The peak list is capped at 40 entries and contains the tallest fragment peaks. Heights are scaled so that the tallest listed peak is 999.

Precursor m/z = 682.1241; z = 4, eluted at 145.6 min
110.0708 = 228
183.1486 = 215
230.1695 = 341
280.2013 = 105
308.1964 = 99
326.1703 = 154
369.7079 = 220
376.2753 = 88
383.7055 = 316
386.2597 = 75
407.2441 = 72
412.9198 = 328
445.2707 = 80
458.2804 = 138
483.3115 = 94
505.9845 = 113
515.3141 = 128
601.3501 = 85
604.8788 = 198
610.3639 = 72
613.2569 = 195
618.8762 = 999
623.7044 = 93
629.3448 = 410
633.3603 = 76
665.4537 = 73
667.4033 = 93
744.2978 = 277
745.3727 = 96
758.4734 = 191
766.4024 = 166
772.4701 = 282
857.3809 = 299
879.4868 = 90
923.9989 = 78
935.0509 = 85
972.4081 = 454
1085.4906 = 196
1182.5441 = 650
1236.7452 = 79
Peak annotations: 613.2569 (y4), 744.2978 (y5 +M), 857.3809 (y6 +L), 972.4081 (y7 +D), 1085.4906 (y8 +L), 1182.5441 (y9 +P), 745.3727 (y12^2+ +PPI), 923.9989 (y13^2+ +K[TMT6plex]), 458.2804 (b2 +[TMT6plex]-LD), 629.3448 (b4 +GN), 766.4024 (b5 +H), 383.7055 (b5^2+), 879.4868 (b6 +L), 1236.7452 (b7 +K[TMT6plex]), 618.8762 (b7^2+), 412.9198 (b7^3+), 667.4033 (b8^2+ +P), 445.2707 (b8^3+), 772.4701 (b10^2+ +PI), 515.3141 (b10^3+), 935.0509 (b13^2+ +PLD), 623.7044 (b13^3+), 610.3639 (b7-NH3^2+), 601.3501 (a4), 308.1964 (PPI internal), 326.1703 (PLD internal), 633.3603 (PPIPLD internal), 665.4537 (LK[TMT6plex]PP internal), 110.0708 (immonium H), 230.1695 (whole tag)
Match: [TMT6plex]-LDGNHLK[TMT6plex]PPIPLDLMMC[Carbamidomethyl]FR
Confidence: 0.99
Theoretical neutral mass: 2724.4683 Da
Precursor mass error: -0.4 ppm
Share of listed intensity explained: 83%
Cleavages seen: 12 of 18
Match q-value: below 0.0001
Organism: Felis catus
Precursor neutral mass: 2724.467 Da

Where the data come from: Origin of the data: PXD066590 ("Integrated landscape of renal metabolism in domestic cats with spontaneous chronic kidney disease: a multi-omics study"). Sample origin: Felis catus. Sample conditions: material: kidney medulla. The proteins were cleaved with trypsin. The data come from Orbitrap Fusion Lumos.